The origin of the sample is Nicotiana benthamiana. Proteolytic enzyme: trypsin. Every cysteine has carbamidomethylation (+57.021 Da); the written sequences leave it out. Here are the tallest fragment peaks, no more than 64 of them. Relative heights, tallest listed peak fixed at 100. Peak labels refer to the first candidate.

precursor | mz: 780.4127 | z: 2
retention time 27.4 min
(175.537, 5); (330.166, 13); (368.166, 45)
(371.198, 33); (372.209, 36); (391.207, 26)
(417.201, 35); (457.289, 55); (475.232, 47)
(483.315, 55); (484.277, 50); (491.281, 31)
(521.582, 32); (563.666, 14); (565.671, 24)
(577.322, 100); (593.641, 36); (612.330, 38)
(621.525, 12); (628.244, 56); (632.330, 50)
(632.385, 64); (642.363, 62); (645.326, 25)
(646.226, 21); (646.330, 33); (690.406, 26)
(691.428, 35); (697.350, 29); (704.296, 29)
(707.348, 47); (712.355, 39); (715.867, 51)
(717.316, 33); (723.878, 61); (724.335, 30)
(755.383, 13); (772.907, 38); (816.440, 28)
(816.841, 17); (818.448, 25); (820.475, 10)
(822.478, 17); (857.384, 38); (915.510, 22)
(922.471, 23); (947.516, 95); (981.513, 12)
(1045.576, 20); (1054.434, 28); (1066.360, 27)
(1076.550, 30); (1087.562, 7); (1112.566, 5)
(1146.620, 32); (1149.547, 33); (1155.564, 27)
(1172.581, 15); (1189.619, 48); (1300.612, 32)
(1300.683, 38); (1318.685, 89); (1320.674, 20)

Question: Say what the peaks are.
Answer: 577.322 y5+, 690.406 y6+ +I, 818.448 y7+ +Q, 947.516 y8+ +E, 1076.550 y9+ +E, 1189.619 y10+ +L, 1318.685 y11+ +E, 723.878 y12++ +Q, 371.198 b3+ +IQE, 484.277 b4+ +L, 372.209 y3-NH3+, 1300.683 y11-H2O+

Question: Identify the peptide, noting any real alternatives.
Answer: {"IQELEEQISTLEK": "99%"}

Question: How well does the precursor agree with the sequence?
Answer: +1.2 ppm, based on a calculated m/z of 780.4118.

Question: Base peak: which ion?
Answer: The peak at m/z 577.322 is y5+: the last 5 residues (STLEK), charge 1+.